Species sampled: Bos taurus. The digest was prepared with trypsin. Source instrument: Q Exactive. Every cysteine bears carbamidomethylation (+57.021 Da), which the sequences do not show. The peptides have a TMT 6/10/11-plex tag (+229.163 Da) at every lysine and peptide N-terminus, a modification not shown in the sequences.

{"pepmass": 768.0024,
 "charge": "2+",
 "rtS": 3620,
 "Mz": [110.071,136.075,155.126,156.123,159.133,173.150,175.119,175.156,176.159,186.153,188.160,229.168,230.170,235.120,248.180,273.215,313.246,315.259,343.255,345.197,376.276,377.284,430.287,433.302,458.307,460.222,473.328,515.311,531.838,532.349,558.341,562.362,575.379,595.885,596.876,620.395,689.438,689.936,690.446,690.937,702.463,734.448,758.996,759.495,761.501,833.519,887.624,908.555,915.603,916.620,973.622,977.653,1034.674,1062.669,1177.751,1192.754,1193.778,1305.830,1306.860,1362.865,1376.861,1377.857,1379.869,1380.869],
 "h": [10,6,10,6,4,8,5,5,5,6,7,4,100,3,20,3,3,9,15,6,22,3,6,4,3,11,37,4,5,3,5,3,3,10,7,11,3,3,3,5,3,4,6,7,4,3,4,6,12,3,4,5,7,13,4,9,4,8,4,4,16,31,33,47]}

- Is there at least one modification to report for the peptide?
  None to report.

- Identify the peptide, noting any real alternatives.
  1. LSQKFPK (high)

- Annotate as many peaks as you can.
  - 230.170: tag ion
- 473.328: y2+
- 376.276: y1+
- 343.255: b1+
- 1062.669: b5+
- 915.603: b4+
- 620.395: y3+
- 1192.754: y6+
- 315.259: a1+
- 1034.674: a5+
- 759.495: prec-H2O++ iso1
- 596.876: y6++
- 758.996: prec-H2O++
- 430.287: b2+
- 558.341: b3+
- 531.838: b5++
- 977.653: y4+
- 458.307: b4++